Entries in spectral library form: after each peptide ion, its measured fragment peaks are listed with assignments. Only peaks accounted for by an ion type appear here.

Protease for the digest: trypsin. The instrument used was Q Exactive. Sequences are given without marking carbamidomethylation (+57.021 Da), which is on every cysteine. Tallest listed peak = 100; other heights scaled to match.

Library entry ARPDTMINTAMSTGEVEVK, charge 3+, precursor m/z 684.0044
mz:1202.560 ab:2 <b11>
mz:1174.573 ab:3 <a11>
mz:1151.557 ab:5 <y11>
mz:1071.527 ab:39 <b10>
mz:1054.503 ab:7 <b10-NH3>
mz:1050.517 ab:22 <y10>
mz:1043.534 ab:21 <a10>
mz:1000.492 ab:32 <b9>
mz:982.479 ab:69 <b9-H2O>
mz:979.477 ab:63 <y9>
mz:961.466 ab:3 <y9-H2O>
mz:899.441 ab:56 <b8>
mz:848.437 ab:75 <y8>
mz:830.427 ab:2 <y8-H2O>
mz:785.398 ab:86 <b7>
mz:761.405 ab:28 <y7>
mz:757.404 ab:27 <a7>
mz:672.314 ab:100 <b6>
mz:660.357 ab:33 <y6>
mz:654.305 ab:5 <b6-H2O>
mz:644.319 ab:14 <a6>
mz:603.337 ab:2 <y5>
mz:541.274 ab:21 <b5>
mz:527.262 ab:8 <b10-H2O++>
mz:523.264 ab:5 <b5-H2O>
mz:474.293 ab:14 <y4>
mz:450.225 ab:5 <b8++>
mz:440.225 ab:14 <b4>
mz:415.184 ab:5 <internal GEVE>
mz:387.188 ab:3 <internal TGEV>
mz:375.225 ab:7 <y3>
mz:357.213 ab:13 <y3-H2O>
mz:314.136 ab:3 <internal PDT>
mz:288.120 ab:5 <internal TGE>
mz:286.140 ab:4 <internal GEV>
mz:246.182 ab:13 <y2>
mz:229.119 ab:6 <internal EV>
mz:228.146 ab:6 <b2>
mz:228.135 ab:7 <internal IN>
mz:216.098 ab:10 <internal NT>
mz:211.119 ab:7 <b2-NH3>
mz:198.088 ab:15 <internal NT-H2O>
mz:187.071 ab:3 <internal GE>
mz:147.113 ab:8 <y1>
Estimated confidence: 0.99

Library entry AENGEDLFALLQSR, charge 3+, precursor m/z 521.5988
mz:834.471 ab:10 <y7>
mz:687.410 ab:30 <y6>
mz:616.372 ab:35 <y5>
mz:503.293 ab:49 <y4>
mz:416.137 ab:6 <internal NGED>
mz:390.207 ab:27 <y3>
mz:301.113 ab:7 <internal ENG>
mz:262.150 ab:7 <y2>
mz:201.085 ab:8 <b2>
mz:185.127 ab:4 <internal AL>
mz:175.119 ab:14 <y1>
mz:173.092 ab:14 <a2>
mz:157.133 ab:10 <internal AL-CO>
mz:120.081 ab:100 <immonium F>
mz:102.055 ab:21 <immonium E>
mz:101.071 ab:4 <immonium Q>
Estimated confidence: 0.99

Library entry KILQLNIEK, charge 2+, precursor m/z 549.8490
mz:970.595 ab:20 <y8>
mz:952.584 ab:4 <b8>
mz:857.510 ab:66 <y7>
mz:823.543 ab:5 <b7>
mz:744.430 ab:13 <y6>
mz:727.402 ab:12 <y6-NH3>
mz:710.456 ab:9 <b6>
mz:693.431 ab:8 <b6-NH3>
mz:616.366 ab:21 <y5>
mz:596.413 ab:4 <b5>
mz:503.283 ab:15 <y4>
mz:469.277 ab:13 <internal LQLN>
mz:389.240 ab:10 <y3>
mz:356.193 ab:6 <internal QLN>
mz:355.270 ab:4 <b3>
mz:355.234 ab:11 <internal ILQ>
mz:341.219 ab:6 <internal LNI>
mz:327.275 ab:4 <a3>
mz:276.155 ab:10 <y2>
mz:258.145 ab:14 <y2-H2O>
mz:242.187 ab:5 <b2>
mz:225.160 ab:4 <b2-NH3>
mz:224.176 ab:5 <b2-H2O>
mz:214.192 ab:4 <a2>
mz:147.113 ab:19 <y1>
mz:130.087 ab:13 <y1-NH3>
mz:129.103 ab:99 <y1-H2O>
mz:102.056 ab:11 <immonium E>
mz:101.108 ab:8 <a1>
mz:101.072 ab:8 <immonium Q>
mz:86.097 ab:45 <immonium L/I>
mz:84.082 ab:100 <immonium K-NH3>
mz:84.045 ab:7 <immonium E-H2O>
Estimated confidence: 0.99